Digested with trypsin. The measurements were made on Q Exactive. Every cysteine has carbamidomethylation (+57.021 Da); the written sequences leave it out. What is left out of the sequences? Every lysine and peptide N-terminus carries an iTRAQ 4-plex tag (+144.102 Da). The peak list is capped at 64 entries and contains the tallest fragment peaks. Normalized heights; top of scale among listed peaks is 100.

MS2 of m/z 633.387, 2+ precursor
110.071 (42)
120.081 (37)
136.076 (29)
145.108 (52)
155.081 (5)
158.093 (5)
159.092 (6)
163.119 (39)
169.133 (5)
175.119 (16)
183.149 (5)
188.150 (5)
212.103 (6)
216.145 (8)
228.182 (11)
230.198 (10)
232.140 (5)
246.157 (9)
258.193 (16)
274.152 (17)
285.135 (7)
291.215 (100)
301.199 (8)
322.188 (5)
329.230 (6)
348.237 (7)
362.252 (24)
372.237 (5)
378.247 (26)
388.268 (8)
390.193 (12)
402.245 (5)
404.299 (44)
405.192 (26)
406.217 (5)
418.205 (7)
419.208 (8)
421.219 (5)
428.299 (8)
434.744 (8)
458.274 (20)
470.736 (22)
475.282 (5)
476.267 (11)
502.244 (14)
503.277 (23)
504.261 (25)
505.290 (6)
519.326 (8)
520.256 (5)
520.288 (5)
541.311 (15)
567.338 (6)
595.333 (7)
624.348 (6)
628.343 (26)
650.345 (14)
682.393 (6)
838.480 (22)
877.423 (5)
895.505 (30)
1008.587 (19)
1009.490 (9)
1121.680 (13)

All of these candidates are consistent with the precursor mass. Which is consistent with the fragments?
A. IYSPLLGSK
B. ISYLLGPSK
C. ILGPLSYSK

ILGPLSYSK, listed as C. Totals of matched b and y ions: 4 for A, 4 for B and 9 for C.

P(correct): 0.99
Ions assigned:
291.22 y1
145.11 tag ion
895.51 y7
136.08 Y immonium
378.25 y2
628.34 y4
838.48 y6
1008.59 y8
258.19 b1
541.31 y3
230.20 a1
428.30 b3